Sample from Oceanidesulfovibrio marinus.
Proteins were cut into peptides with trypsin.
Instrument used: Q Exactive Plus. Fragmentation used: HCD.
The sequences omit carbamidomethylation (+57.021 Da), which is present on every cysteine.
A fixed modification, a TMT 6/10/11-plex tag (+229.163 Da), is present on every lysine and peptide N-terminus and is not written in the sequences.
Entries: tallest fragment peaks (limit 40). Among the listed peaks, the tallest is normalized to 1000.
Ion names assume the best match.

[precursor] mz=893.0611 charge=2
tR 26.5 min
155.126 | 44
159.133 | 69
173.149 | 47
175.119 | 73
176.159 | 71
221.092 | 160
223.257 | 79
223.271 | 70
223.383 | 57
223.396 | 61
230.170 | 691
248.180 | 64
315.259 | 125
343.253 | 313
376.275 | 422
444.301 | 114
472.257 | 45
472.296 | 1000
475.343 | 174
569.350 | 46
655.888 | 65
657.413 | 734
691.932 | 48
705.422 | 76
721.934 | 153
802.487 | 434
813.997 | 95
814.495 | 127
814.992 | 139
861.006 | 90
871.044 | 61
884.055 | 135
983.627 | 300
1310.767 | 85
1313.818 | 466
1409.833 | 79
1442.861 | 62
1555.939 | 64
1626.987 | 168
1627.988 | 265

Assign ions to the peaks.
376.275 y1
475.343 y2
802.487 y5
1313.818 y8
657.413 y8++
1442.861 y9
721.934 y9++
343.253 b1
472.296 b2
569.350 b3
983.627 b5
1310.767 b8
655.888 b8++
1409.833 b9
315.259 a1
444.301 a2
884.055 precursor-H2O++
230.170 cleaved tag

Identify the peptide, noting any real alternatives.
LEPGKPTEVK - 0.99

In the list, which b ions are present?
b1, b2, b3, b5, b8 and b9.

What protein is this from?
UPF0173 metal-dependent hydrolase E8L03_19450 (E8L03_19450, A0ABX6NJV4), residues 222 to 231; number of other genes with the same peptide: 1.

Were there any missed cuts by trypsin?
No missed cleavages.